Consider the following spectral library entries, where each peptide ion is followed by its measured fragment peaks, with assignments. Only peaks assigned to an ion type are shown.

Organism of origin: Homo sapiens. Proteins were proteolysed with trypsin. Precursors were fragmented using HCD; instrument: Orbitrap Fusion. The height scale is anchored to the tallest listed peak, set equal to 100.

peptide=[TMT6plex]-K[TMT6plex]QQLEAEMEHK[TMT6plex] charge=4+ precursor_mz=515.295
201.086	5	int EA
230.170	76	tag ion
257.171	54	y2 2+
294.217	6	b1 2+
312.686	17	y3-H2O 2+
321.692	5	y3 2+
358.244	4	b2 2+
376.274	98	y1
422.274	32	b3 2+
478.817	21	b4 2+
495.325	8	y2-H2O
513.333	44	y2
543.338	98	b5 2+
578.856	51	b6 2+
624.370	6	y3-H2O
642.376	15	y3
643.377	100	b7 2+
708.898	15	b8 2+
773.419	19	y4
902.456	5	y5
P(correct): 99%